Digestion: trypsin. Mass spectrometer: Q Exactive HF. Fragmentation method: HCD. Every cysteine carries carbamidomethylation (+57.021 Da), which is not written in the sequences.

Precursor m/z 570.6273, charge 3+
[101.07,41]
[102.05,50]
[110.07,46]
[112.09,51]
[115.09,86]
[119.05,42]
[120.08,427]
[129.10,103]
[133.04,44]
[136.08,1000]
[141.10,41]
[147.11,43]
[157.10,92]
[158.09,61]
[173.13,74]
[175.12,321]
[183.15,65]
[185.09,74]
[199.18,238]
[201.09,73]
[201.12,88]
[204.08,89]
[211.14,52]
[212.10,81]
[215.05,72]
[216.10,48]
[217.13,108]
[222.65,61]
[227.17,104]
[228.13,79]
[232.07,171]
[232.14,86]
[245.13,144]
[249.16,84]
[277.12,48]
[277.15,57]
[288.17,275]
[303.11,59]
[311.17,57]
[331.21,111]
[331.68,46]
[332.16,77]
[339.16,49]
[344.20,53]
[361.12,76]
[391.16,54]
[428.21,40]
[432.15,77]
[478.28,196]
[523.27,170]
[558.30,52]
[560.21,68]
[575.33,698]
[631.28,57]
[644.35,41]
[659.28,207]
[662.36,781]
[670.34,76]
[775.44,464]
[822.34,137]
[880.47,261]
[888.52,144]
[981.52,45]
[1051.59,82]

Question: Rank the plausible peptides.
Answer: ACAEAGVYLISPFVGR
Posterior probability: 99%

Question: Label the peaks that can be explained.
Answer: imm. E = 102.05, imm. R-NH3 = 112.09, imm. F = 120.08, GV-CO internal = 129.10, imm. C(cam) = 133.04, imm. Y = 136.08, GV internal = 157.10, y1-NH3 = 158.09, IS-CO internal = 173.13, y1 = 175.12, SP internal = 185.09, LI-CO internal = 199.18, AE internal = 201.09, IS internal = 201.12, a2 = 204.08, PF-CO internal = 217.13, LI internal = 227.17, AGV internal = 228.13, b2 = 232.07, y2 = 232.14, PF internal = 245.13, YL-CO internal = 249.16, YL internal = 277.15, y5++ = 288.17, b3 = 303.11, y3 = 331.21, y6++ = 331.68, SPF internal = 332.16, PFV internal = 344.20, CAE internal = 361.12, b4 = 432.15, y4 = 478.28, y5-NH3 = 558.30, b6 = 560.21, y5 = 575.33, a7 = 631.28, y6-H2O = 644.35, b7 = 659.28, y6 = 662.36, y7 = 775.44, b8 = 822.34, y8 = 888.52, y9 = 1051.59

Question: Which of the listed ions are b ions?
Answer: b2, b3, b4, b6, b7 and b8.

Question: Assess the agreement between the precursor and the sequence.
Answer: The calculated m/z equals 570.6275; accordingly, the error equals -0.4 ppm.